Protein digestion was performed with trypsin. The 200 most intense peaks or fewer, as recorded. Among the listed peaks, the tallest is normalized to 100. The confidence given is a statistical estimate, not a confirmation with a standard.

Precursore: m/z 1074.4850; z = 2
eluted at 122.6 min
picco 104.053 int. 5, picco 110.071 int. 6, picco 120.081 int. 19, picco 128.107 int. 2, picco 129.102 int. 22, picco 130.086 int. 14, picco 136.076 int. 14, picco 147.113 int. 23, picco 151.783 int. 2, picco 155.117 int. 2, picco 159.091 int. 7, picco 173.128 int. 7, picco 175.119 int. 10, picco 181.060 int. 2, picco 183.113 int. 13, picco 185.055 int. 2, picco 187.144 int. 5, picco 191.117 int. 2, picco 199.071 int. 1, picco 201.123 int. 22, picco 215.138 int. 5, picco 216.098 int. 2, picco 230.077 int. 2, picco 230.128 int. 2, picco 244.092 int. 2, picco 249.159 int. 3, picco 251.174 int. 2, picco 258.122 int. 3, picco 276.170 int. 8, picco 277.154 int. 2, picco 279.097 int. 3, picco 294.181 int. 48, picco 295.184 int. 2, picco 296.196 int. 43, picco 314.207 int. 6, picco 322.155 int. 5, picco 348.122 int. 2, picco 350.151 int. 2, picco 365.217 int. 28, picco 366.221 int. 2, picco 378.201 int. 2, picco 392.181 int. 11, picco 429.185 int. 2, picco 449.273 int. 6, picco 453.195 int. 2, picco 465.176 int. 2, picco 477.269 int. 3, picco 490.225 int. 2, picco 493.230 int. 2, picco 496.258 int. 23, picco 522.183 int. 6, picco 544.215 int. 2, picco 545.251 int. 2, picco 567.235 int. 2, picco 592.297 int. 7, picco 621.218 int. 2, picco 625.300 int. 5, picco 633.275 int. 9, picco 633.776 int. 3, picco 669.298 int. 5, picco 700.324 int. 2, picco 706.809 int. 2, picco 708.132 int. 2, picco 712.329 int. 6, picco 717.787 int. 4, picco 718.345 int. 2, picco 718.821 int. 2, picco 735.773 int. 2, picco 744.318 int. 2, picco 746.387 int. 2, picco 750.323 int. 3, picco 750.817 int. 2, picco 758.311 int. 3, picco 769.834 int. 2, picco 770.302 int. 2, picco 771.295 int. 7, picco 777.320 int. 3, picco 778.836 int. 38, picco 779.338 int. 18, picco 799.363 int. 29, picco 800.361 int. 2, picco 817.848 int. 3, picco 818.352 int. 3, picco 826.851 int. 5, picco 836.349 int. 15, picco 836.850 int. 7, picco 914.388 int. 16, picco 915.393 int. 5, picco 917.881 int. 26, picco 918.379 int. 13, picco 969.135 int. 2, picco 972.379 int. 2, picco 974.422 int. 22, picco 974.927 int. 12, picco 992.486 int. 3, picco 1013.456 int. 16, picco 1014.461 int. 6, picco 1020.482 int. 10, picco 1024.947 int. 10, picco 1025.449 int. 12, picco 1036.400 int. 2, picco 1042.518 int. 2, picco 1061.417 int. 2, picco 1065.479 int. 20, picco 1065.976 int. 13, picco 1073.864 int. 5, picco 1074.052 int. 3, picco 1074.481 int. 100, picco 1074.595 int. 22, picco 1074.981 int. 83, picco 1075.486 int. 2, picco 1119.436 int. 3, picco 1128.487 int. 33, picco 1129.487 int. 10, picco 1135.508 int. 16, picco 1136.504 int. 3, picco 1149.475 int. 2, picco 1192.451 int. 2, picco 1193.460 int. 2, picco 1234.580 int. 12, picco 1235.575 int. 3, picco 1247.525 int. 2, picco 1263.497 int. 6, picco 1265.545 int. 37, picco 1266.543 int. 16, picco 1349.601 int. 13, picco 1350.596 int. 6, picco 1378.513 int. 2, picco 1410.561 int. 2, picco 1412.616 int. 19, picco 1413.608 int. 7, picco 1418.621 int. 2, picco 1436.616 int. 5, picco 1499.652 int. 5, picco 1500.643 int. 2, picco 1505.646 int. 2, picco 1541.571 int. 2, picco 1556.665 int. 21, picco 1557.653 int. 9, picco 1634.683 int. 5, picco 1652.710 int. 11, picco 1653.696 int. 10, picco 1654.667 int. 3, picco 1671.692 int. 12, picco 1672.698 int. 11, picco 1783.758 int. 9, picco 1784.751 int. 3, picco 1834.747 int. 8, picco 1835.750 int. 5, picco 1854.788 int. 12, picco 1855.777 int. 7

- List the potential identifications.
  VTLYDGSFHDVDSSEMAFK
P(correct): 99%

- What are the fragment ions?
  imm M (104.053), imm H (110.071), imm F (120.081), y1-H2O+ (129.102), y1-NH3+ (130.086), imm Y (136.076), y1+ (147.113), a2+ (173.128), b2-H2O+ (183.113), internal-TL-CO (187.144), b2+ (201.123), internal-TL (215.138), y2-H2O+ (276.170), y2-NH3+ (277.154), internal-YD (279.097), y2+ (294.181), y2+ isotope (295.184), b3-H2O+ (296.196), b3+ (314.207), internal-SEM (348.122), internal-MAF (350.151), y3+ (365.217), y3+ isotope (366.221), internal-TLY (378.201), internal-LYD (392.181), internal-GSFH (429.185), a4+ (449.273), b4+ (477.269), internal-TLYD (493.230), y4+ (496.258), b5+ (592.297), y5+ (625.300), y11++ (633.275), y11++ isotope (633.776), y12++ (706.809), y6+ (712.329), b7-H2O+ (718.345), b13++ (718.821), y13++ (750.323), y14-H2O++ (769.834), y14++ (778.836), y14++ isotope (779.338), y7+ (799.363), y7+ isotope (800.361), b15-H2O++ (817.848), b15-H2O++ isotope (818.352), b15++ (826.851), y15++ (836.349), y15++ isotope (836.850), y8+ (914.388), y8+ isotope (915.393), y16++ (917.881), y16++ isotope (918.379), y17++ (974.422), y17++ isotope (974.927), a9+ (992.486), y9+ (1013.456), y9+ isotope (1014.461), b9+ (1020.482), y18++ (1024.947), y18++ isotope (1025.449), parent-H2O++ (1065.479), parent-H2O++ isotope (1065.976), parent++ (1074.481), parent++ isotope (1074.981), parent++ 2nd isotope (1075.486), y10+ (1128.487), y10+ isotope (1129.487), b10+ (1135.508), b10+ isotope (1136.504), b11+ (1234.580), b11+ isotope (1235.575), y11-H2O+ (1247.525), y11+ (1265.545), y11+ isotope (1266.543), b12+ (1349.601), b12+ isotope (1350.596), y12+ (1412.616), y12+ isotope (1413.608), b13-H2O+ (1418.621), y13+ (1499.652), y13+ isotope (1500.643), b14-H2O+ (1505.646), y14+ (1556.665), b15-H2O+ (1634.683), b15+ (1652.710), y15-NH3+ (1654.667), y15+ (1671.692), y15+ isotope (1672.698), b16+ (1783.758), b16+ isotope (1784.751), y16+ (1834.747), y16+ isotope (1835.750), b17+ (1854.788), b17+ isotope (1855.777)

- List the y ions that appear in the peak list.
  y1, y2, y3, y4, y5, y6, y7, y8, y9, y10, y11, y12, y13, y14, y15, y16, y17 and y18.

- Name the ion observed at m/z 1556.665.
  The ion y14+ accounts for m/z 1556.665: the last 14 residues (GSFHDVDSSEMAFK), charge 1+.